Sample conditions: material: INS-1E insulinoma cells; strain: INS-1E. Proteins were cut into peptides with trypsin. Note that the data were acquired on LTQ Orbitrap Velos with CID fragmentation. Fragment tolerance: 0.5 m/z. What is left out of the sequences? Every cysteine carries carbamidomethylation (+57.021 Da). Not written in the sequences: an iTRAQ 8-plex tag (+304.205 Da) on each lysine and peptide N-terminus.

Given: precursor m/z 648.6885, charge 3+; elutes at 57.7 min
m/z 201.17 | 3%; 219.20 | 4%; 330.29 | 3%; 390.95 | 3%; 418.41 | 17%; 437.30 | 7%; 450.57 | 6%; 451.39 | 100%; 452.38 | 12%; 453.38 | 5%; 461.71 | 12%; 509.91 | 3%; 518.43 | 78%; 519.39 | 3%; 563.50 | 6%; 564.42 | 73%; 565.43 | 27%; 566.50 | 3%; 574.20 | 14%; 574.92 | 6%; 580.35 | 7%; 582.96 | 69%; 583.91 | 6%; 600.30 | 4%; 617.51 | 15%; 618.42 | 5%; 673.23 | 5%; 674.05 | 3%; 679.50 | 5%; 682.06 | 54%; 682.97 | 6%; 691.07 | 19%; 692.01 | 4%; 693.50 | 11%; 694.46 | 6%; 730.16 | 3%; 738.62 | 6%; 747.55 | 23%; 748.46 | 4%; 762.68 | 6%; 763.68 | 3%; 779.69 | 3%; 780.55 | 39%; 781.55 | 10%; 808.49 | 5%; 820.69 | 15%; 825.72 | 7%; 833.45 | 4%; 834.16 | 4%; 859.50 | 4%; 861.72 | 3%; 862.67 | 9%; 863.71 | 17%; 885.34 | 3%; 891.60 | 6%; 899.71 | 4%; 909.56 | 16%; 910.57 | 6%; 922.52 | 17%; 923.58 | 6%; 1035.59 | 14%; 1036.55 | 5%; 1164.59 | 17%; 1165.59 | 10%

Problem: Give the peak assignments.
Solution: {"y1": 451.39, "y2": 564.42, "y3": 693.50, "y4": 780.55, "y5": 909.56, "b1": 418.41, "b4": 808.49, "b5": 922.52, "b5²⁺": 461.71, "b6": 1035.59, "b6²⁺": 518.43, "b7": 1164.59, "b7²⁺": 582.96, "b9²⁺": 691.07, "b10²⁺": 747.55, "y5-H2O": 891.60, "b9-H2O²⁺": 682.06, "b8-H2O²⁺ or y8-NH3²⁺": 617.51, "y1+i": 452.38, "y4+i": 781.55, "y5+i": 910.57, "b5+i": 923.58, "b6+i": 1036.55, "b7+i": 1165.59}

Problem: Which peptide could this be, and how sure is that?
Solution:
1. IM[+15.9949]ENNLESELK, probability 0.99

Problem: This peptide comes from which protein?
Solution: Dedicator of cytokinesis 7 (Dock7, A0A8I6ACL2, Rattus norvegicus), residues 761 to 771; number of other genes with the same peptide: 1.

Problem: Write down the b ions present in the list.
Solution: b1, b4, b5, b6, b7, b9 and b10.